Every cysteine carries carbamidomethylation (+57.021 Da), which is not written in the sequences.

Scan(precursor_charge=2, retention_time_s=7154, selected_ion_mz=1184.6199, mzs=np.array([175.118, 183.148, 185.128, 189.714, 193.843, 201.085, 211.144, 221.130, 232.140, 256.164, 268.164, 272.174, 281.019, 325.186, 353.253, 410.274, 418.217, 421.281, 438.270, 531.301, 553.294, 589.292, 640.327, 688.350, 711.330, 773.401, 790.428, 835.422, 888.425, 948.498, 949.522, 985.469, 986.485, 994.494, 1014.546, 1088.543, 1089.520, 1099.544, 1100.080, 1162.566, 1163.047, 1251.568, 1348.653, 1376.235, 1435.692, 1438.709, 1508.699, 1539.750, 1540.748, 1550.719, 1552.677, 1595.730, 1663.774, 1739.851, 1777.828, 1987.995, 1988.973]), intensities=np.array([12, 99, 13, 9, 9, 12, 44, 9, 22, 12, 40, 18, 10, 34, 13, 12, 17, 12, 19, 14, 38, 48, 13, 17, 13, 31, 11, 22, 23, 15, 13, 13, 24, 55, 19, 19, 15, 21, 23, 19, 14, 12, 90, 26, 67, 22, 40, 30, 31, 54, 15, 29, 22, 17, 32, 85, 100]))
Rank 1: GIPIPINLDSPYSIDQNLWGR (99%)
PTMs: none
Elemental formula: C108H166N28O32
Theoretical neutral mass: 2367.2223 Da
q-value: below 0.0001
From protein: Argininosuccinate synthase (argG, A0ABM5LZZ9)
Position in protein: 163-183
Taxon: Bacillus atrophaeus
Peak annotations: 175.118 -> y1, 232.140 -> y2, 268.164 -> b3, 325.186 -> int(PIN), 418.217 -> y3, 421.281 -> int(IPIP), 438.270 -> int(IPIN), 531.301 -> y4, 553.294 -> int(PINLD), 640.327 -> int(PINLDS), 773.401 -> y6, 888.425 -> y7, 994.494 -> y17^2, 1088.543 -> y9, 1348.653 -> y11, 1435.692 -> y12, 1550.719 -> y13, 1777.828 -> y15, 1987.995 -> y17

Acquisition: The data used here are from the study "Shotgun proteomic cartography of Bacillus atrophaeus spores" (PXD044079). Sample from Bacillus atrophaeus ATCC 9372. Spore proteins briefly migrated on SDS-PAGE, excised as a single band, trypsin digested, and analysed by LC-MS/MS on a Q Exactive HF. Conditions of this sample: strain: ATCC 9372; material: spores; extract: SDS-PAGE single band, trypsin digest. Peptides were produced with trypsin as the protease. Instrument of acquisition: Q Exactive HF.